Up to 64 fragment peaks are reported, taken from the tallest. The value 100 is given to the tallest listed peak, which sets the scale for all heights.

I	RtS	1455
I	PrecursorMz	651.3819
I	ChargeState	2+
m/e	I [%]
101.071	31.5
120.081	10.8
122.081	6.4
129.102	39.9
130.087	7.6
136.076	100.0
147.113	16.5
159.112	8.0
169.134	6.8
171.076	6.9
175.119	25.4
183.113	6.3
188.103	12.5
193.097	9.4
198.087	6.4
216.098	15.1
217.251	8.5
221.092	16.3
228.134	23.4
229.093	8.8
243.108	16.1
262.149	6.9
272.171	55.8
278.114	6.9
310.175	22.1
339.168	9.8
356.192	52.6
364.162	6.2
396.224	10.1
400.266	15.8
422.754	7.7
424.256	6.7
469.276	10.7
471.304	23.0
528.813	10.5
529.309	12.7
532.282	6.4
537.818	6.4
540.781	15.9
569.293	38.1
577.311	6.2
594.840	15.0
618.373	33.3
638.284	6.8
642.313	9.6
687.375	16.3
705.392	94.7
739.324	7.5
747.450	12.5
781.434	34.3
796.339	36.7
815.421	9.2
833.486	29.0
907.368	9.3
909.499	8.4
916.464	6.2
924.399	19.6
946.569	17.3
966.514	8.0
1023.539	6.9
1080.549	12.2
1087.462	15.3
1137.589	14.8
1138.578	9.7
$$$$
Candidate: LNQLKPGLQYK
ID confidence: near certain
PTMs: none
Molecular formula: C60H100N16O16
Calculated monoisotopic mass: 1300.7503 Da
Bond coverage: 7 of 10
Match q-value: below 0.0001
Protein: Interleukin enhancer-binding factor 3 (ILF3, Q12906)
Protein's organism: Homo sapiens
Observed mass: 1300.749 Da
Assigned peaks: imm(Q) (101.071); y1-H2O (129.102); y1-NH3 (130.087); imm(Y) (136.076); y1 (147.113); b2 (228.134); y2 (310.175); b3-NH3 (339.168); b3 (356.192); int PGLQ (396.224); b8-NH3²⁺ (424.256); b4 (469.276); y9-NH3²⁺ (529.309); y9²⁺ (537.818); y10²⁺ (594.840); y6 (705.392); y7 (833.486); y8 (946.569)

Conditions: Sample origin: Homo sapiens. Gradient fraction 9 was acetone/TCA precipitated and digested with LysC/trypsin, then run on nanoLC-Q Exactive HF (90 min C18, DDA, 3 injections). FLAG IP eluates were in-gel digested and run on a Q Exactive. Peptides were produced with trypsin as the protease.